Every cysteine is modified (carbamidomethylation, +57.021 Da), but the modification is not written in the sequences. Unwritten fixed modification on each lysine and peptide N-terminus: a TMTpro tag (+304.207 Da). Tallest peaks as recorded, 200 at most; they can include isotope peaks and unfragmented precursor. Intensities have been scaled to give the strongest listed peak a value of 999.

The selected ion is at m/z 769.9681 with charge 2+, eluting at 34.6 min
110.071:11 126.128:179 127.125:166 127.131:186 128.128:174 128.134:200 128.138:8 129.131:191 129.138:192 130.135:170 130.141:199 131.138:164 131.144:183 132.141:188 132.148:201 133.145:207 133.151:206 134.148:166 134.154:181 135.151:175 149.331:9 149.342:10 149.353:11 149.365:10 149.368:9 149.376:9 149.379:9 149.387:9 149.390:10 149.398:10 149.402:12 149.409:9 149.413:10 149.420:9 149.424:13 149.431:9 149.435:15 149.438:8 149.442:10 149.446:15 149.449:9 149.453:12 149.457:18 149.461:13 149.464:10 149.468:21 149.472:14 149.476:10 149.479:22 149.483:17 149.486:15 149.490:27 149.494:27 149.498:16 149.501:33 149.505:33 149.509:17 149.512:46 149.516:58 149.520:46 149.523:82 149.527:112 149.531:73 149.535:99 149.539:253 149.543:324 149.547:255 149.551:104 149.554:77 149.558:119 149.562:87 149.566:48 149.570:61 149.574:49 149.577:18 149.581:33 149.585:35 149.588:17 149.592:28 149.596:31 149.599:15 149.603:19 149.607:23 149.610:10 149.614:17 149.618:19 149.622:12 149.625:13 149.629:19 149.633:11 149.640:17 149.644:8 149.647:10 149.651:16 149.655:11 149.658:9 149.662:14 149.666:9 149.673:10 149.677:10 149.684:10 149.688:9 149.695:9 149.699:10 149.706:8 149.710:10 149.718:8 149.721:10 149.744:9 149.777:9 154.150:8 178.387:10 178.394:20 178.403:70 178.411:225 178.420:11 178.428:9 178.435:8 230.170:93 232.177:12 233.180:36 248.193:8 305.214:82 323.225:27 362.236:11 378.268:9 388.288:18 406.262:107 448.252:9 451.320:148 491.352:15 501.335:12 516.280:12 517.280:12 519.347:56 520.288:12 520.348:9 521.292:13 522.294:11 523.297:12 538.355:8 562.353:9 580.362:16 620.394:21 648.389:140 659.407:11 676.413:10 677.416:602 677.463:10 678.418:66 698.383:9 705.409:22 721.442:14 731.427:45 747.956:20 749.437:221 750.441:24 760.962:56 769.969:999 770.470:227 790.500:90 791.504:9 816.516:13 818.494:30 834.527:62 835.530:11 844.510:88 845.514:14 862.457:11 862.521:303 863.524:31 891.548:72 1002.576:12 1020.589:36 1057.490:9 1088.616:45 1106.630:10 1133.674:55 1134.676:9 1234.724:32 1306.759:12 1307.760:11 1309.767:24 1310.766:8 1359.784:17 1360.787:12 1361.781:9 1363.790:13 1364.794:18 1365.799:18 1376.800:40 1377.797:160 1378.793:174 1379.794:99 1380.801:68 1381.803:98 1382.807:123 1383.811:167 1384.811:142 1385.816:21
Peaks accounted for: 451.320 [y1+]; 580.362 [y2+]; 677.416 [y3+]; 790.500 [y4+]; 891.548 [y5+]; 1020.589 [y6+]; 1133.674 [y7+]; 406.262 [b1+]; 519.347 [b2+]; 648.389 [b3+]; 749.437 [b4+]; 862.521 [b5+]; 1088.616 [b7+]; 562.353 [y2-H2O+]; 659.407 [y3-H2O+]; 1002.576 [y6-H2O+]; 501.335 [b2-H2O+]; 731.427 [b4-H2O+]; 844.510 [b5-H2O+]; 378.268 [a1+]; 491.352 [a2+]; 620.394 [a3+]; 721.442 [a4+]; 834.527 [a5+]; 760.962 [precursor-H2O++]; 769.969 [precursor++]; 305.214 [intact tag]; 126.128 [reporter]; 127.125 [reporter]; 127.131 [reporter]; 128.128 [reporter]; 128.134 [reporter]; 128.138 [reporter]; 129.131 [reporter]; 129.138 [reporter]; 130.135 [reporter]; 130.141 [reporter]; 131.138 [reporter]; 131.144 [reporter]; 132.141 [reporter]; 132.148 [reporter]; 133.145 [reporter]; 133.151 [reporter]; 134.148 [reporter]; 134.154 [reporter]; 135.151 [reporter]; 520.348 [b2+ isotope]; 678.418 [y3+ isotope]; 750.441 [b4+ isotope]; 770.470 [precursor++ isotope]; 791.504 [y4+ isotope]; 835.530 [a5+ isotope]; 845.514 [b5-H2O+ isotope]; 863.524 [b5+ isotope]; 1134.676 [y7+ isotope]
Suggested sequence: TLETLPEK (high, 99%)
Modifications: only the fixed ones
Elemental formula: C57[13C]14H121N11[15N]4O21
Theoretical neutral mass: 1537.9213 Da
Explained intensity: 58%
Backbone bonds with an ion: 7 of 7
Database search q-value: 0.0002
Protein: Porphobilinogen deaminase (HMBS, P08397)
Location: 133-140
Taxon: Homo sapiens
Residues whose order the peaks leave open: none

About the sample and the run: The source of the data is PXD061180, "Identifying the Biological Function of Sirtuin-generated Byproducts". Material from Homo sapiens was analysed. The study asks whether O-acetyl-ADP-ribose, a byproduct of sirtuin deacetylation, and related metabolites bind proteins. HCT116 cell lysates were treated with water or each metabolite, heated over a temperature gradient, and the soluble proteome was quantified in one TMTpro multiplex using a proteome integral solubility (PISA) assay. The runs are basic reversed-phase fractions of that single multiplex. Conditions of this sample: strain: HCT116; material: cell lysate; extract: soluble fraction after 48-58 °C heat gradient; multiplexed treatments: water control, O-acetyl-ADP-ribose, ADP-ribose, nicotinamide, NAD, AMP (1 mM each). The proteins underwent trypsin digestion. The spectra come from Orbitrap Fusion Lumos, and fragmentation was by HCD.